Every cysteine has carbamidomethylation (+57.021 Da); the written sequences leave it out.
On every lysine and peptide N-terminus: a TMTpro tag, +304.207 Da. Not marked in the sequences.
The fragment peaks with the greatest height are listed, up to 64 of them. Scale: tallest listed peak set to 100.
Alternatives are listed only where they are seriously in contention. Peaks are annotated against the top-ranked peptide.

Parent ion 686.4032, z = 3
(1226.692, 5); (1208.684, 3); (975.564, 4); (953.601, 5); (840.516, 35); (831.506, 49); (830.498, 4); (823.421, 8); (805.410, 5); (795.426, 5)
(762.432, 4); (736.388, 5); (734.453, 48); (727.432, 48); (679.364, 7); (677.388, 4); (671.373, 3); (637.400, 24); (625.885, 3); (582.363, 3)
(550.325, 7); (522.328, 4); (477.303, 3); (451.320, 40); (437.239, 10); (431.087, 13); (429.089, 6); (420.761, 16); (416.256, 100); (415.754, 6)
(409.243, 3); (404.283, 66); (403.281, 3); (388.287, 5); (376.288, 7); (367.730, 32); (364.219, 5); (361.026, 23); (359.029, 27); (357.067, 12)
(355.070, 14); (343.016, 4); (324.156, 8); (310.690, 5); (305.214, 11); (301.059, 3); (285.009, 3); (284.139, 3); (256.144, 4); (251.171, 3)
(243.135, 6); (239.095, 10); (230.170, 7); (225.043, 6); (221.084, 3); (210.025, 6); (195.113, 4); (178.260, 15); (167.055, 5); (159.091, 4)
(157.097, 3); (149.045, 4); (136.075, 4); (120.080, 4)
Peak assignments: 416.256 y4 2+, 404.283 b1, 831.506 y4, 727.432 b4, 734.453 y3, 451.320 y1, 840.516 b5, 367.730 y3 2+, 637.400 y2, 305.214 cleaved tag, 437.239 int PPEL, 324.156 int PPE, 376.288 a1, 550.325 int PPELL, 679.364 int PPELLE, 243.135 int EL, 1226.692 b9, 953.601 b6, 310.690 y2-NH3 2+, 256.144 int PW-CO, 975.564 y6, 159.091 immonium W, 195.113 int PP, 1208.684 b9-H2O, 284.139 int PW
Peptide: VPPELLEGSPPWK - 0.99
Mods: only the fixed ones
Theoretical neutral mass: 2056.1854 Da
Mass error: +1.1 ppm
Backbone bonds with an ion: 9 of 12
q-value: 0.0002
Organism: Mus musculus
Residues whose order the peaks leave open: P2-E4, G8-S9

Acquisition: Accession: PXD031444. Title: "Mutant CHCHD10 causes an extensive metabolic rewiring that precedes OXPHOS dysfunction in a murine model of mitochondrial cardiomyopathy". The biological source of the sample is Mus musculus. Experimental condition: material: heart. Digested with trypsin. Instrument = Orbitrap Fusion Lumos; fragmentation = HCD.